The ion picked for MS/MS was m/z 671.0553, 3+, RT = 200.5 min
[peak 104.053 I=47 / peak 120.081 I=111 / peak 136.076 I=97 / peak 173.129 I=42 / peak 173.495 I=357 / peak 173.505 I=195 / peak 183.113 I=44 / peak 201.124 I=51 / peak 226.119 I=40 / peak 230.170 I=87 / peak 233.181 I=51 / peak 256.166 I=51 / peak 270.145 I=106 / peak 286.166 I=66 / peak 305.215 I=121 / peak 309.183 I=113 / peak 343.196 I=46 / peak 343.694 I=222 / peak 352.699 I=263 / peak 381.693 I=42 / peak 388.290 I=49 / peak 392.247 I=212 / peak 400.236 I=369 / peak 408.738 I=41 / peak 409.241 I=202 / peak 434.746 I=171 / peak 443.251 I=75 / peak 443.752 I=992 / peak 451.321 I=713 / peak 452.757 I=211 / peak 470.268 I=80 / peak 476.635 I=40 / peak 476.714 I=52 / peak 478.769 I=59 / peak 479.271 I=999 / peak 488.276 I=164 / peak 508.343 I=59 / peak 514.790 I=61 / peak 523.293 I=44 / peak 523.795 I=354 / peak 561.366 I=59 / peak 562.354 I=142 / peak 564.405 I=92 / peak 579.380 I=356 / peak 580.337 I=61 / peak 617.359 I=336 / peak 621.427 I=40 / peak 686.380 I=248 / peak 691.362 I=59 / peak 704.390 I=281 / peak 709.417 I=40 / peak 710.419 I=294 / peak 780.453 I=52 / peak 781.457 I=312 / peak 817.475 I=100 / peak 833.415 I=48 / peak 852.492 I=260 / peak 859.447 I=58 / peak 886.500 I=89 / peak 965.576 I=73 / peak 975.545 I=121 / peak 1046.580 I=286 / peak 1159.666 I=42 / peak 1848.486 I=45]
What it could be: {"[TMTpro]-SPQSLSAAIAAMQK[TMTpro]": "very strong, 99%"}
Mods: a TMTpro tag on the N-terminus and a TMTpro tag on K14; Molecular formula: C75[13C]14H153N19[15N]4O26S; Precursor mass error: +0.6 ppm; Share of listed intensity explained: 40%; Cleavages seen: 11 of 13; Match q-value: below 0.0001; Source protein: Matrix metalloproteinase-14 (Mmp14, P53690); Organism: Mus musculus; Neutral mass: 2010.144 Da; Residues whose order the peaks leave open: P2-Q3, S6-A7
Ions assigned: 104.053 immonium M; 256.166 int AAI; 305.215 cleaved tag; 343.196 int LSAA; 392.247 b1; 451.321 y1; 561.366 y2-H2O; 562.354 y2-NH3; 579.380 y2; 617.359 b3; 686.380 b4-H2O; 704.390 b4; 710.419 y3; 781.457 y4; 817.475 b5; 852.492 y5; 886.500 b6-H2O; 965.576 y6; 975.545 b7; 1046.580 b8; 1159.666 b9

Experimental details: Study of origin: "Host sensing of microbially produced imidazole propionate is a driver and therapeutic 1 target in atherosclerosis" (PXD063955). Organism(s): Mus musculus. Cleavage enzyme: trypsin. Acquired on Orbitrap Fusion with HCD.